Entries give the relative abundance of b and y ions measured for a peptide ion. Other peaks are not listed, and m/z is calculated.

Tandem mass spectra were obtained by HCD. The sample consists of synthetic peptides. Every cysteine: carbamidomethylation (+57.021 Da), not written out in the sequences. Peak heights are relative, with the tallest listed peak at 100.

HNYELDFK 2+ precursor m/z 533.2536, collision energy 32
{147.11, 33}[y1] {252.11, 47}[b2] {294.18, 100}[y2] {409.21, 9}[y3] {415.17, 9}[b3] {522.29, 9}[y4]
{544.22, 17}[b4] {651.33, 5}[y5] {657.30, 9}[b5] {772.33, 60}[b6] {814.40, 19}[y6] {919.39, 5}[b7]
{928.44, 28}[y7]

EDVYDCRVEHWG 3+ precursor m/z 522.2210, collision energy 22
{245.08, 4}[b2] {262.12, 2}[y2] {344.15, 1}[b3] {392.20, 2}[y6++] {472.21, 18}[y7++] {529.73, 61}[y8++]
{611.26, 100}[y9++] {652.27, 1}[b10++] {660.79, 19}[y10++] {718.31, 4}[y11++]

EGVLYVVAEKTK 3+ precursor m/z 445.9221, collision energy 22
{147.11, 2}[y1] {187.07, 2}[b2] {286.14, 2}[b3] {288.67, 3}[y5++] {338.21, 12}[y6++] {387.74, 46}[y7++]
{469.27, 100}[y8++] {505.30, 4}[y4] {525.81, 57}[y9++] {562.29, 3}[b5] {575.35, 7}[y10++] {576.34, 23}[y5]
{603.86, 4}[y11++] {661.36, 2}[b6] {675.40, 23}[y6] {774.47, 6}[y7] {937.54, 1}[y8]

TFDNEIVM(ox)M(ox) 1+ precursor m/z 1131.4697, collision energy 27
{166.05, 6}[y1] {249.12, 4}[b2] {313.09, 100}[y2] {364.15, 5}[b3] {412.16, 95}[y3] {478.19, 10}[b4]
{525.24, 26}[y4] {607.24, 62}[b5] {720.32, 37}[b6] {768.33, 3}[y6] {819.39, 23}[b7] {883.35, 2}[y7]
{966.42, 7}[b8]

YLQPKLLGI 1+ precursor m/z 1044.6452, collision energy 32
{189.12, 1}[y2] {277.15, 12}[b2] {302.21, 1}[y3] {405.21, 21}[b3] {415.29, 4}[y4] {543.39, 6}[y5]
{630.36, 7}[b5] {640.44, 100}[y6] {743.45, 51}[b6] {768.50, 4}[y7] {856.53, 41}[b7] {881.58, 1}[y8]
{913.55, 8}[b8]

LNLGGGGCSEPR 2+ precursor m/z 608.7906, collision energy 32
{175.12, 2}[y1] {228.13, 76}[b2] {272.17, 24}[y2] {341.22, 7}[b3] {398.24, 2}[b4] {401.21, 2}[y3]
{410.17, 2}[y8++] {438.69, 4}[y9++] {488.25, 5}[y4] {495.23, 10}[y10++] {648.28, 4}[y5] {705.30, 9}[y6]
{762.32, 16}[y7] {819.34, 40}[y8] {876.36, 100}[y9] {989.45, 43}[y10] {1103.49, 5}[y11]

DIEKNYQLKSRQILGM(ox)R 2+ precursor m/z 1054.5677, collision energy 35
{175.12, 100}[y1] {229.12, 24}[b2] {358.16, 10}[b3] {379.18, 7}[y3] {486.26, 10}[b4] {492.26, 7}[y4]
{600.30, 21}[b5] {733.40, 3}[y6] {752.40, 3}[b12++] {763.36, 14}[b6] {808.94, 7}[b13++] {865.48, 14}[b14++]
{875.99, 17}[y14++] {893.99, 3}[b15++] {976.54, 10}[y8] {997.05, 34}[y16++] {1004.50, 7}[b8] {1132.60, 3}[b9]

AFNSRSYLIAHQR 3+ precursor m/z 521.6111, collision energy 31
{175.12, 6}[y1] {219.11, 10}[b2] {220.62, 12}[y3++] {256.14, 15}[y4++] {303.18, 10}[y2] {312.68, 13}[y5++]
{369.22, 2}[y6++] {440.24, 30}[y3] {470.24, 5}[b8++] {511.27, 68}[y4] {615.84, 17}[y10++] {624.36, 35}[y5]
{663.32, 2}[b6] {672.86, 100}[y11++] {737.44, 9}[y6] {746.39, 25}[y12++] {826.38, 29}[b7] {939.47, 46}[b8]
{1052.55, 10}[b9] {1123.59, 6}[b10]